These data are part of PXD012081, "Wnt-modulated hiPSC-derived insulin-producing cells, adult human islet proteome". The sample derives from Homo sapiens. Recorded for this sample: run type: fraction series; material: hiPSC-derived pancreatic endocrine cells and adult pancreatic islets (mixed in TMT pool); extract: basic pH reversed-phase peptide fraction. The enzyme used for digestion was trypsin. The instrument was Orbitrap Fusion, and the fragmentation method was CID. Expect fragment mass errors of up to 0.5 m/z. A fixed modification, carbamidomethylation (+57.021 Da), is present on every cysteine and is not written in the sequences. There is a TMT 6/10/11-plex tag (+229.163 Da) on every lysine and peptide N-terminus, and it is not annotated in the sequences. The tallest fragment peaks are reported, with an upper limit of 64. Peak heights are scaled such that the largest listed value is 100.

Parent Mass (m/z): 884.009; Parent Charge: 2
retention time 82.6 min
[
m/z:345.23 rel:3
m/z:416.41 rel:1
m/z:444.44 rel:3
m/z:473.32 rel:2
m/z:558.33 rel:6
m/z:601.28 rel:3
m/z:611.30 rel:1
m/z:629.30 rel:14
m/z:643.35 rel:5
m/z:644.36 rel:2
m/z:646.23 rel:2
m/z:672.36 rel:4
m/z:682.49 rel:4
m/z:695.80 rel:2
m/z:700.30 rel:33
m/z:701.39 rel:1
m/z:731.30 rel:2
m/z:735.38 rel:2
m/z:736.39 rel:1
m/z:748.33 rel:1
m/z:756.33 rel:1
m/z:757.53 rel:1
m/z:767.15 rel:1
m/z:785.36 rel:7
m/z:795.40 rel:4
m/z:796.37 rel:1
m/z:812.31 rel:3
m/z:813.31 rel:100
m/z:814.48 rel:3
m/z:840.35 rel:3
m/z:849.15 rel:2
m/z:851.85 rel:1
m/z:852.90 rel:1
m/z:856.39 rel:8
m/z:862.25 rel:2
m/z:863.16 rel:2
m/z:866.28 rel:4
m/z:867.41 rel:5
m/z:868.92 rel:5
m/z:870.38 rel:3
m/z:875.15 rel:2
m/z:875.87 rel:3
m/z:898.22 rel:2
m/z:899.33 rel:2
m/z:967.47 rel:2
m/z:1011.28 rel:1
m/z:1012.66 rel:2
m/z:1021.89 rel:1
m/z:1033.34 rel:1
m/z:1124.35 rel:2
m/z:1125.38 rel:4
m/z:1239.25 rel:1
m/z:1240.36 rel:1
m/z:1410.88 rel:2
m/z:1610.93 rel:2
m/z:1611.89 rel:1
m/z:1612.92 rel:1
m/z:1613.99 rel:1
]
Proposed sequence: QGIDILYSGSQK [0.90]
Mods: only the fixed ones | Chemical formula: C73[13C]8H133N17[15N]2O24 | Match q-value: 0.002 | Protein's organism: Homo sapiens | Measured neutral mass: 1766.003 Da | Residues the ladder does not order: Q1-D4, I5-K12
Annotated peaks:
mz,ion
643.35,b4
644.36,b4 isotope